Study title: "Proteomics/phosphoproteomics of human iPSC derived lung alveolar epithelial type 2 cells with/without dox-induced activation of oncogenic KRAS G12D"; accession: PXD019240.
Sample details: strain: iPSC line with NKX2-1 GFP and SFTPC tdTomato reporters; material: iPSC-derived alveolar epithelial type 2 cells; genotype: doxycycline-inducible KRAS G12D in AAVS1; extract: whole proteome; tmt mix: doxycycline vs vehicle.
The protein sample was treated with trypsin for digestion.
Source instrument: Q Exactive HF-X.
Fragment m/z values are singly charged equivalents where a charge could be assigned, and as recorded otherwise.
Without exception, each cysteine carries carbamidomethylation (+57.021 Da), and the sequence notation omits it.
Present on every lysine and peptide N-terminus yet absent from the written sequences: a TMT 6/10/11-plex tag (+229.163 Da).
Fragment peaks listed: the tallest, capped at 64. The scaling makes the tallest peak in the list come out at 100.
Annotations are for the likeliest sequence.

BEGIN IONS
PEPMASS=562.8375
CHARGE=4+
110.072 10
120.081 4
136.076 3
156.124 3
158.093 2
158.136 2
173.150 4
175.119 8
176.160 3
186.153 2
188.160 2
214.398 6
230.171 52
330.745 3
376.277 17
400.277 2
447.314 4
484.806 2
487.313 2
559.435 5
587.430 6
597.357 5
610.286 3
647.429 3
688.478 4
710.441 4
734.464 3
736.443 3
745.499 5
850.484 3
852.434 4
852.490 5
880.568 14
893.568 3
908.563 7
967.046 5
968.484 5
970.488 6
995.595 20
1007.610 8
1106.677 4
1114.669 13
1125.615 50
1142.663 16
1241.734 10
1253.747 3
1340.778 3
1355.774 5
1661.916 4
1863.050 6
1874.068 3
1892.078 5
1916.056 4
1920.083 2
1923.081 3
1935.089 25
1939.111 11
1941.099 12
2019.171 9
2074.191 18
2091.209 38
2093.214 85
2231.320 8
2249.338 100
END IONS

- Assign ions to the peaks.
  120.081 -> Imm-F, 136.076 -> Imm-Y, 230.171 -> cleaved tag, 376.277 -> y1+, 559.435 -> a1+, 587.430 -> b1+, 688.478 -> b2+, 745.499 -> b3+, 880.568 -> a4+, 893.568 -> y3+, 908.563 -> b4+, 995.595 -> b5+, 1007.610 -> y4+, 1106.677 -> y5+, 1114.669 -> a6+, 1142.663 -> b6+, 1241.734 -> b7+, 1253.747 -> y6+, 1340.778 -> y7+, 1355.774 -> b8+, 1661.916 -> y10+

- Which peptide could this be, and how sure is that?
  - KTGYSFVNCKK [0.99]

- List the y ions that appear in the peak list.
  y1, y3, y4, y5, y6, y7 and y10.

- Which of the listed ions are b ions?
  b1, b2, b3, b4, b5, b6, b7 and b8.

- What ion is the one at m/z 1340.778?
  The ion observed at m/z 1340.778 is y7+. It represents the last 7 residues (SFVNCKK), charge 1+.